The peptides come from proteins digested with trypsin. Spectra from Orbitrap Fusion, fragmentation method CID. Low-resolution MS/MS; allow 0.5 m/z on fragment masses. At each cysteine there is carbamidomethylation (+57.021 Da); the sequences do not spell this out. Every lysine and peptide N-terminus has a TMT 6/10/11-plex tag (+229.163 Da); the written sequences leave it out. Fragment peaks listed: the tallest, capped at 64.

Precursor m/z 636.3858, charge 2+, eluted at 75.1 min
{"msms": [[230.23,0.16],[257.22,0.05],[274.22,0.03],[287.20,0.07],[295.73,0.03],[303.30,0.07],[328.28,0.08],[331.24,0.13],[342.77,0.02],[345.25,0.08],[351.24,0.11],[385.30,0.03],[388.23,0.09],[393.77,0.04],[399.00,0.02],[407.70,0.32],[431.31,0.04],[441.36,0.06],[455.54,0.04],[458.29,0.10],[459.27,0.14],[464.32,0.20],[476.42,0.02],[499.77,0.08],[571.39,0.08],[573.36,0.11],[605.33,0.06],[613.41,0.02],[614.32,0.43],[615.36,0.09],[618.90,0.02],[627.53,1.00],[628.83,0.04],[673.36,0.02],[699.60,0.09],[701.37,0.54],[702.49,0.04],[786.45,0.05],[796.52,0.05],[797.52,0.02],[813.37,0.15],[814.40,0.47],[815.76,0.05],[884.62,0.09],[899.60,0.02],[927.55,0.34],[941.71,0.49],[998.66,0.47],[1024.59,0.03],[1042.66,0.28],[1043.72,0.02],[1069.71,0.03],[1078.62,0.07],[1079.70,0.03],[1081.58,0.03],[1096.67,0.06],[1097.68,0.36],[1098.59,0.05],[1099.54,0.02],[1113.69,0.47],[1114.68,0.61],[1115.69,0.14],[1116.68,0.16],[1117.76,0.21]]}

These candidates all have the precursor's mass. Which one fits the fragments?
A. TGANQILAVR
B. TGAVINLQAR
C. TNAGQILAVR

Option A: TGANQILAVR.

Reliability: 0.99
Fragment assignments:
627.53 → precursor-18^2
701.37 → b5
941.71 → y9
998.66 → b8
814.40 → b6
1097.68 → b9
927.55 → b7
407.70 → y7^2
813.37 → y7
459.27 → b3
331.24 → b1
573.36 → b4
458.29 → y4
884.62 → y8
388.23 → b2
699.60 → y6
571.39 → y5
345.25 → y3
328.28 → y3-17
303.30 → a1
257.22 → y2-17
1098.59 → b9 M+1
786.45 → a6
431.31 → a3
702.49 → b5 M+1
1069.71 → a9
274.22 → y2
673.36 → a5
899.60 → a7